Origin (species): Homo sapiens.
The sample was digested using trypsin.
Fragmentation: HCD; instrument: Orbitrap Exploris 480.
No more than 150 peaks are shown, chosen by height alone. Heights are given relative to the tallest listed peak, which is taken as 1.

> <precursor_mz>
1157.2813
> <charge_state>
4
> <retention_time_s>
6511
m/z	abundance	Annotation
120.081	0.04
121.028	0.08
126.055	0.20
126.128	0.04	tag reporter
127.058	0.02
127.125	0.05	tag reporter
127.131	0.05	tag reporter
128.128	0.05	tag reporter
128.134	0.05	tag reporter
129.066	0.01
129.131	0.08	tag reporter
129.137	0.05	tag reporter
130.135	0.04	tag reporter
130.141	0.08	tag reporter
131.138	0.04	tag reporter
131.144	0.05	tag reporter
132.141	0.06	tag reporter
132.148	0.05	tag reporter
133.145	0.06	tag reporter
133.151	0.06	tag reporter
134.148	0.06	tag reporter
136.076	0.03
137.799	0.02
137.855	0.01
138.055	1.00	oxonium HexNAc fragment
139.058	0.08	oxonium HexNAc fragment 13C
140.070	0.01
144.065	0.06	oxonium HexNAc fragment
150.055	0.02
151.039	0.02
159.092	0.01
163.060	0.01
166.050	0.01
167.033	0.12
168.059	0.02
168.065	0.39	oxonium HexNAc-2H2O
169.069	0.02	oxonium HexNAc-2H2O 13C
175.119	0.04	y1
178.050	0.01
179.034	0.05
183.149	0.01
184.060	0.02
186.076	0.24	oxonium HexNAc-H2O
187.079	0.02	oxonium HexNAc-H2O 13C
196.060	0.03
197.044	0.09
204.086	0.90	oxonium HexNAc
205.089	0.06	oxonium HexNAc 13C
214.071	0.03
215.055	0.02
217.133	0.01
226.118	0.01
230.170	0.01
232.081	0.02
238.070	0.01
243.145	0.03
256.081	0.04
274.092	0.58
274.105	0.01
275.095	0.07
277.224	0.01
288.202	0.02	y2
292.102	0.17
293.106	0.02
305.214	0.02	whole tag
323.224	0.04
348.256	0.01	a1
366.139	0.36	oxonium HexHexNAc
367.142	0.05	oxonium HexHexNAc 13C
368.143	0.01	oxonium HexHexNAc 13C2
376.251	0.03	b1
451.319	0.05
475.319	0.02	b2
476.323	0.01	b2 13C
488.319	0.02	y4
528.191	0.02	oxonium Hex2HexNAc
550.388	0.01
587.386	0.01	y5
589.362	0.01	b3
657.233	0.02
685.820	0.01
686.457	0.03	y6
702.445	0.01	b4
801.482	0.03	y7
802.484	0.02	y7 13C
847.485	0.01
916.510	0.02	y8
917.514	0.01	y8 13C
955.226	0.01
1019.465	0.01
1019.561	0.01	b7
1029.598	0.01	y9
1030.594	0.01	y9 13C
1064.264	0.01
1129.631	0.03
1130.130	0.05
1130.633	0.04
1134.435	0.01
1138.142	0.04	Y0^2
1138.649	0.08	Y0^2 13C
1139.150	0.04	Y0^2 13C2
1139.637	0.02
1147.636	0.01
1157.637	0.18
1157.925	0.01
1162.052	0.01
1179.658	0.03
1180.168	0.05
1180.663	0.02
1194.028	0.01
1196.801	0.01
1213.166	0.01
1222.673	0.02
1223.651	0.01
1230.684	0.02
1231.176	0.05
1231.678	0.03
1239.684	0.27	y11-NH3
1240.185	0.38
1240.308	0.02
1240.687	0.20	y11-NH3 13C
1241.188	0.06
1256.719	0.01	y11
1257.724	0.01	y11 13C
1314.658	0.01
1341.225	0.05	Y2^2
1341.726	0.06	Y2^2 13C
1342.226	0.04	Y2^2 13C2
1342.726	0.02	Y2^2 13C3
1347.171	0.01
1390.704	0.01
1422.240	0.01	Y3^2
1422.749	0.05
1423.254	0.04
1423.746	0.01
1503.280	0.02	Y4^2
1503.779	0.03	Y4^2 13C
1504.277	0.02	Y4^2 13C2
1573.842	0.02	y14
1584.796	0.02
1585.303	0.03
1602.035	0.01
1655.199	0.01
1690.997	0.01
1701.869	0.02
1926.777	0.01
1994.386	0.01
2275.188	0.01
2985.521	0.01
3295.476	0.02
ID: (+304.21)-AVNITSENLIDDVVSLIR, glycosylated (about 2351 Da of glycan, composition uncertain)
Match confidence: 0.90
Neutral mass: 4625.096 Da